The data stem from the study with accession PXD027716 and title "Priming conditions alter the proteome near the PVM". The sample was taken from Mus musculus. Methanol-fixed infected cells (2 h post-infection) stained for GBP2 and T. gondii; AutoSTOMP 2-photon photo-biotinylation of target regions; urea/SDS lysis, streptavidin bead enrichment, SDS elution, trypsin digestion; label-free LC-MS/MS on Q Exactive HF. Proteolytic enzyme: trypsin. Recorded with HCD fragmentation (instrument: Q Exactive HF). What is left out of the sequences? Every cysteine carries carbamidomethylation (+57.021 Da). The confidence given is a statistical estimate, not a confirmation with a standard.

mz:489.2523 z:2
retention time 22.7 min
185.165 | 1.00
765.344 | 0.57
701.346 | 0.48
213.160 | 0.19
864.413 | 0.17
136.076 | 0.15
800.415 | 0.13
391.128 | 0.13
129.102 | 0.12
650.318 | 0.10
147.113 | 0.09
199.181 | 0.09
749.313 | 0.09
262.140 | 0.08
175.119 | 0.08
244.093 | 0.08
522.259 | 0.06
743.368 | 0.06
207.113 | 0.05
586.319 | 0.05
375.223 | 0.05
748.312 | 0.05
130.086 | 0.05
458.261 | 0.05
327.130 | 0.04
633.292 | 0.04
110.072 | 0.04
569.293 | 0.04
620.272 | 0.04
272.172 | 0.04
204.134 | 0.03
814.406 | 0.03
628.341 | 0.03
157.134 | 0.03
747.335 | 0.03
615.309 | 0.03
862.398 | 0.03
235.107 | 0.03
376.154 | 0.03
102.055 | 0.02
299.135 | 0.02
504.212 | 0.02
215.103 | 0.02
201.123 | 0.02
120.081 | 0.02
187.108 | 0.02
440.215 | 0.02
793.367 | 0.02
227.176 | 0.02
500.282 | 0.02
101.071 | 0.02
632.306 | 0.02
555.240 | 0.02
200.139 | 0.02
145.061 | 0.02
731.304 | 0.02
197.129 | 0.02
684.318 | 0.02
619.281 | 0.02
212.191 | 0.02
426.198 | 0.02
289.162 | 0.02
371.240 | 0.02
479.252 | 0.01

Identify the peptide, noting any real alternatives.
LVDQM(+15.99)IDK [99%]

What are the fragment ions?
{"a2": 185.165, "y6": 765.344, "y6-CH4SO": 701.346, "b2": 213.160, "y7": 864.413, "y7-CH4SO": 800.415, "internal DQM(+15.99)": 391.128, "y1-H2O": 129.102, "y5": 650.318, "y1": 147.113, "y2": 262.140, "internal DQ": 244.093, "y4": 522.259, "y5-CH4SO": 586.319, "y3": 375.223, "y6-NH3": 748.312, "y1-NH3": 130.086, "y4-CH4SO": 458.261, "y5-NH3": 633.292, "y6-H2O": 747.335, "internal M(+15.99)ID": 376.154, "internal DQM(+15.99)I": 504.212, "internal VD": 215.103, "internal VD-CO": 187.108, "imm Q": 101.071, "y5-H2O": 632.306}

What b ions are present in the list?
b2.

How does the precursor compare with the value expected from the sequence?
The error is +0.1 ppm, given a calculated m/z of 489.2522.

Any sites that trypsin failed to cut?
It has none.